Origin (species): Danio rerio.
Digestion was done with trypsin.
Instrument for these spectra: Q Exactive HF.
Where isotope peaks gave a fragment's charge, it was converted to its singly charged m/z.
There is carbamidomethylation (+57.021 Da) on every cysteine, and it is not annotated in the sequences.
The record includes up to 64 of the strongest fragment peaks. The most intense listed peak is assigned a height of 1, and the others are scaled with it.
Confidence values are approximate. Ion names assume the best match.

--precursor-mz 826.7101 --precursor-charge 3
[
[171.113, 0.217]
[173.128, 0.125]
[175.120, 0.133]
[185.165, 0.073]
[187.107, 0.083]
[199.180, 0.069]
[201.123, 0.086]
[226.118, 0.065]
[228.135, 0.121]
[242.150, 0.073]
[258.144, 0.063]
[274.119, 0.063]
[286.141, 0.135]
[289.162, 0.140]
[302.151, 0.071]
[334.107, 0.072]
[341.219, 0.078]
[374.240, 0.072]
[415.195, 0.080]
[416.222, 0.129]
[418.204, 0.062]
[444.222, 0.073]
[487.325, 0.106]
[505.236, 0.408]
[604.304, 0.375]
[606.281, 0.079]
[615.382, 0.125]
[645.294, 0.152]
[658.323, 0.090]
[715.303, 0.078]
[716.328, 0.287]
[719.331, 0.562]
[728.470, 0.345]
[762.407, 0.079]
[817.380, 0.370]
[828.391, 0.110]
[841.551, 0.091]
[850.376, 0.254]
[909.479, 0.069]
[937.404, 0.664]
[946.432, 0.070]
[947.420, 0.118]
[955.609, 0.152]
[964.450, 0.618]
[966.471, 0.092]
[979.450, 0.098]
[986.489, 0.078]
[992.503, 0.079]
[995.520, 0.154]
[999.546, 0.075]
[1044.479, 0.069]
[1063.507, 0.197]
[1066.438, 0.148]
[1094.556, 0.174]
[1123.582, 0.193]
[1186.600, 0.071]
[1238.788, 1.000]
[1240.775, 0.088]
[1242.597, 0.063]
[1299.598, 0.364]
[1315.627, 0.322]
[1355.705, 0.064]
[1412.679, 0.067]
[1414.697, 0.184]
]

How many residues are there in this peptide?
It contains 22 residues.

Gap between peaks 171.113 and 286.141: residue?
A difference of 115.028 is observed; it matches aspartate (D), residue mass 115.027.

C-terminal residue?
Arginine (R)

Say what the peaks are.
171.113 b2
175.120 y1
258.144 a3
286.141 b3
289.162 y3
334.107 int(SMD)
415.195 int(DWI)
418.204 y4
505.236 y5
604.304 y6
719.331 y7
850.376 y8
937.404 y9
947.420 y17++
1066.438 y10
1299.598 b11
1412.679 b12

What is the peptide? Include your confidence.
- AVDWIFSHLDDLESMDVSEGGR | 99%

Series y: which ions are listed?
y1, y3, y4, y5, y6, y7, y8, y9, y10 and y17.